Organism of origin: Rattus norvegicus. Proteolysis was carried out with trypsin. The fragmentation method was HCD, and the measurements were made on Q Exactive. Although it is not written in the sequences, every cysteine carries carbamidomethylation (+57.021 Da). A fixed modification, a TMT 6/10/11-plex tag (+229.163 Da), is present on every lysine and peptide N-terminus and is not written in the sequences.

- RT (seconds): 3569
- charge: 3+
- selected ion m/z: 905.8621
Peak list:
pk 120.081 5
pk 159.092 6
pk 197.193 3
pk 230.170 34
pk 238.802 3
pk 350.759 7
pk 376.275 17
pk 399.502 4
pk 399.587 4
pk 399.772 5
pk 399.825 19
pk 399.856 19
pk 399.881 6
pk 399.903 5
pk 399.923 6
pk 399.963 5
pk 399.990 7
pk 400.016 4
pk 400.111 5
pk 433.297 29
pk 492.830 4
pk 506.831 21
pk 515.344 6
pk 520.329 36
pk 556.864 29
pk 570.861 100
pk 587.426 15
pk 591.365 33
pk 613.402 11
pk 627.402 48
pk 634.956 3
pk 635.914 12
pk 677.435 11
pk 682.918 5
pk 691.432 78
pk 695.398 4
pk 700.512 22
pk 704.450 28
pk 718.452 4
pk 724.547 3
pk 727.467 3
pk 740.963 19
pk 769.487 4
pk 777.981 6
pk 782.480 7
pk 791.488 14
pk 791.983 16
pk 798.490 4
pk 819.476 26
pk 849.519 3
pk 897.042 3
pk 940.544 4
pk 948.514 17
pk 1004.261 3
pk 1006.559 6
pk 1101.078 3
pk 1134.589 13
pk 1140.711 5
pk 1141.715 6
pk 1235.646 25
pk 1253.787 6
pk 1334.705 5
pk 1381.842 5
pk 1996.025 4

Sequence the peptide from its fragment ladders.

In neutral form, the 3+ precursor at m/z 905.8621 has a mass of 2714.564 Da.

y ladder, read from the C-terminal end, beginning with water plus a proton (19.018):
y1 376.275: +357.257 = K(+229.16)
y2 433.297: +57.022 = G
y3 520.329: +87.032 = S
y4 591.365: +71.036 = A
y5 704.450: +113.085 = L/I
y6 819.476: +115.026 = D
y7 948.514: +129.038 = E
y8 1134.589: +186.075 = W
y9 1235.646: +101.057 = T
y10 1334.705: +99.059 = V
Final y -> MH+: 1380.87 = a gap (residues unknown)

Beginning at a proton (1.007), read the b ions from the N-terminus:
b1 587.426: +586.419 = K(+229.16) with the terminal +229.16
b2 700.512: +113.086 = L/I
b? 1140.711: +440.199 = a gap (residues unknown)
b? 1253.787: +113.076 = L/I
b? 1381.842: +128.055 = Q

These singly charged ions give only part of the sequence: KL(440.199 Da)LQVTWEDLASGK. Any L could be I.

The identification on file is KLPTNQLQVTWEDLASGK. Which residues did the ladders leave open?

- PTNQ: calculated 440.202, observed 440.199
Total: 2714.558 Da calculated, 2714.564 Da from the precursor.

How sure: 99%
Peaks accounted for:
  376.275 y1
  433.297 y2
  520.329 y3
  591.365 y4
  704.450 y5
  819.476 y6
  948.514 y7
  1134.589 y8
  1235.646 y9
  1334.705 y10
  587.426 b1
  700.512 b2
  350.759 b2 2+
  506.831 b5 2+
  1140.711 b6
  570.861 b6 2+
  1253.787 b7
  627.402 b7 2+
  1381.842 b8
  691.432 b8 2+
  740.963 b9 2+
  791.488 b10 2+
  1006.559 b13 2+
  682.918 b8-NH3 2+
  782.480 b10-H2O 2+
  940.544 b12-NH3 2+
  159.092 W immonium
  230.170 tag ion
  791.983 b10 2+ iso1
  1141.715 b6 iso1